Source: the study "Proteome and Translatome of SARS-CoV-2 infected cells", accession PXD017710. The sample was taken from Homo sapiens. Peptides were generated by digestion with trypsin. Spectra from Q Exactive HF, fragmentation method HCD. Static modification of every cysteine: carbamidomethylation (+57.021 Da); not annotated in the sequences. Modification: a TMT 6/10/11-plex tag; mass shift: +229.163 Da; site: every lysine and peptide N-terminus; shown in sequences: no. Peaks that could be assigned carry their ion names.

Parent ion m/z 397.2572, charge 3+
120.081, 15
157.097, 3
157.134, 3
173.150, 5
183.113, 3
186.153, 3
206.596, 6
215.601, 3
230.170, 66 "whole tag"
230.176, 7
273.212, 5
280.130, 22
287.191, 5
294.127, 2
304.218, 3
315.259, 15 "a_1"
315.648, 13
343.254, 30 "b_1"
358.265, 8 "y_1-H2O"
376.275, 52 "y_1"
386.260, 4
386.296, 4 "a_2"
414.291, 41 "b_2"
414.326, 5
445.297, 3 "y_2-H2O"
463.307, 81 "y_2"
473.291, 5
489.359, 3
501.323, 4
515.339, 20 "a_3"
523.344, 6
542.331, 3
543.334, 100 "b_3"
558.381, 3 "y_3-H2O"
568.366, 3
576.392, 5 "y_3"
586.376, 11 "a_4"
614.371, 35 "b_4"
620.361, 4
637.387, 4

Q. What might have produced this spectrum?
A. IAEALSK - 99%

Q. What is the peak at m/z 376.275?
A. For m/z 376.275, the assignment is y_1: the last residue (K), charge 1+.

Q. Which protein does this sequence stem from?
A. DNA replication licensing factor MCM5 (MCM5, P33992), residues 619 to 625.